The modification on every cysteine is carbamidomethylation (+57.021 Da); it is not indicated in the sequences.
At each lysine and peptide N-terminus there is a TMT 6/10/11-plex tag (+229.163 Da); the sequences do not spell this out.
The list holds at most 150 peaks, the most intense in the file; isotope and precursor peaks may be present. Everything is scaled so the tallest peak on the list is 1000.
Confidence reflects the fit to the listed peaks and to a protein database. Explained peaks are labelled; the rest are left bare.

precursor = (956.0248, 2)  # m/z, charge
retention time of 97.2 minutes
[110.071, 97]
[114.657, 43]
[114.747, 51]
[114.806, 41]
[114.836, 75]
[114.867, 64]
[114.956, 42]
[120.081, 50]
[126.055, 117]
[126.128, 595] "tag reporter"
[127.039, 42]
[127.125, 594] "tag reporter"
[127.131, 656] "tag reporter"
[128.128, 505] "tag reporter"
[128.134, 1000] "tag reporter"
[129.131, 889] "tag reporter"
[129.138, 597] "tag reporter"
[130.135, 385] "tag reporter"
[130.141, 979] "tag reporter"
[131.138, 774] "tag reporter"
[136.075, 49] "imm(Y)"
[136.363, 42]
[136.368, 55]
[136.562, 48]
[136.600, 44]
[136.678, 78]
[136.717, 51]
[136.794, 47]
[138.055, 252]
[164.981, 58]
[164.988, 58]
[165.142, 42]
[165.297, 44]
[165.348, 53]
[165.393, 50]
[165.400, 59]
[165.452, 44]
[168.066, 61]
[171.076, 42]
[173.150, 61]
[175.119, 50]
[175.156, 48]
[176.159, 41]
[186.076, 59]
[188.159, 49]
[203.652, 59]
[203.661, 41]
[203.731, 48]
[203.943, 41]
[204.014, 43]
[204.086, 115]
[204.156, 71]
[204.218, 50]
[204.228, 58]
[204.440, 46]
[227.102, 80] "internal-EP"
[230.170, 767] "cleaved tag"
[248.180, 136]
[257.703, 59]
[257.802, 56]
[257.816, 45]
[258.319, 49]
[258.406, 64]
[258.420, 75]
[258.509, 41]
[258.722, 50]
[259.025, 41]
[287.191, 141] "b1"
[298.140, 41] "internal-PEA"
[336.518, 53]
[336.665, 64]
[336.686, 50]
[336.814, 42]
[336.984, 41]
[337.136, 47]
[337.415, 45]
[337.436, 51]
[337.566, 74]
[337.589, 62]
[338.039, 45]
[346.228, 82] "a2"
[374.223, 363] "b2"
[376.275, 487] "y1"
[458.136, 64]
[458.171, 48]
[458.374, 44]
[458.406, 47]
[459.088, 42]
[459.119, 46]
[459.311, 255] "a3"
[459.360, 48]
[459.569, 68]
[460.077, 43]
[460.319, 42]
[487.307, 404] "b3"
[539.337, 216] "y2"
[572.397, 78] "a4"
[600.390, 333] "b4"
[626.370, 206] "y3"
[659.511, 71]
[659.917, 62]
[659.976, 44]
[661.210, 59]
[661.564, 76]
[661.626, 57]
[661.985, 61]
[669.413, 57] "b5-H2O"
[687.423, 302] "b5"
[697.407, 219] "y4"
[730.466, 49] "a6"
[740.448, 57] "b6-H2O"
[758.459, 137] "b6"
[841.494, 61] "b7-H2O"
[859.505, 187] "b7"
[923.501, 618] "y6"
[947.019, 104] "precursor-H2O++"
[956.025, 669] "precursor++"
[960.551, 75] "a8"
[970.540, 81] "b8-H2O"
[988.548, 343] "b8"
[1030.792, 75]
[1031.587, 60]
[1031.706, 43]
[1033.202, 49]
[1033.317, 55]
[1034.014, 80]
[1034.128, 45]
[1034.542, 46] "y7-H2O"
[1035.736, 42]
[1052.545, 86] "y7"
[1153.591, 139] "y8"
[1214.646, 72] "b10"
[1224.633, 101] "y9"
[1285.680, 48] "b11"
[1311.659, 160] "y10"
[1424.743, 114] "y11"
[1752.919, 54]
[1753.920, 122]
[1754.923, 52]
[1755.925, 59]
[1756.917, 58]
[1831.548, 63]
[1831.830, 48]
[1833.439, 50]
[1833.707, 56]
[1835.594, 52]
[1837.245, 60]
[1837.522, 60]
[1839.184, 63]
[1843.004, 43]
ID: GSILSATEPEASYK - 99%
Molecular formula: C79[13C]8H141N17[15N]2O28
Theoretical neutral mass: 1910.0403 Da
Intensity explained: 70%
Bonds covered: 12 of 13
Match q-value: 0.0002
Organism: Mus musculus
Neutral mass: 1910.035 Da

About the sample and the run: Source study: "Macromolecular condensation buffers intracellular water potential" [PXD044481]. The specimen is from Mus musculus. The sample: material: primary lung fibroblasts; tmt channels: control, hypoosmotic, hyperosmotic, low temperature, high temperature (duplicates) mixed in one run. The digest was prepared with trypsin. Tandem mass spectra were obtained on Q Exactive by means of HCD fragmentation.